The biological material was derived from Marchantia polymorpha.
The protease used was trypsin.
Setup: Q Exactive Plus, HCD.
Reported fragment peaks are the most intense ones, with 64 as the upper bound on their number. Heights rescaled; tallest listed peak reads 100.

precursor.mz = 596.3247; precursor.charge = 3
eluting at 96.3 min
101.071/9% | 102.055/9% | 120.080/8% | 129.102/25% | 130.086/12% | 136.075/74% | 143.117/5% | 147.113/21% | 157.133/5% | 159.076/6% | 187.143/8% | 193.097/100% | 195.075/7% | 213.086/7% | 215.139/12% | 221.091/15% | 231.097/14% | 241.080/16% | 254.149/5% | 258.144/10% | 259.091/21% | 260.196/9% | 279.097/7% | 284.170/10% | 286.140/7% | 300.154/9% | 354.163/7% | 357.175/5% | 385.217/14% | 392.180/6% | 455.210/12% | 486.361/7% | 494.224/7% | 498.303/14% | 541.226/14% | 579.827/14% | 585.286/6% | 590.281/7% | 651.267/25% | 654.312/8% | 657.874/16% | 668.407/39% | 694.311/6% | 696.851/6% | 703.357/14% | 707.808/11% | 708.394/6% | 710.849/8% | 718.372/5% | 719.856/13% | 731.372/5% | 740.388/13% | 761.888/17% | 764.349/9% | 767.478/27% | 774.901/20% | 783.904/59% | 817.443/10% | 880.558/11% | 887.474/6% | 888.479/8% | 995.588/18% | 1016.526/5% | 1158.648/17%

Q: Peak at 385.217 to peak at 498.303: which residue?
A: The observed gap, 113.086, agrees with the residue mass of leucine or isoleucine (L/I), 113.084.

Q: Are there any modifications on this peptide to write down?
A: Nope.

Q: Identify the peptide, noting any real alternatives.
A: EELTGVYDLVAVLTHK, 99%

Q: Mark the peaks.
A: Imm-Y 136.075 | y6 668.407 | y7 767.478 | y1-H2O 129.102 | y1 147.113 | b2 259.091 | y9 995.588 | y10 1158.648 | b2-H2O 241.080 | y12++ 657.874 | y4 498.303 | y3 385.217 | a2 231.097 | y10++ 579.827 | internal LT 215.139 | y1-NH3 130.086 | b4-H2O 455.210 | y8 880.558 | internal TGV 258.144 | y2 284.170 | a1 102.055 | internal LT-CO 187.143 | internal YD 279.097 | b3-H2O 354.163 | y13++ 708.394 | internal TG 159.076 | internal YDL 392.180
Probable co-eluting peptide: ADVAEVAIQALLNEEAK [z=3] - b3 286.140 | b4 357.175 | b6 585.286 | y6 703.357 | y8 887.474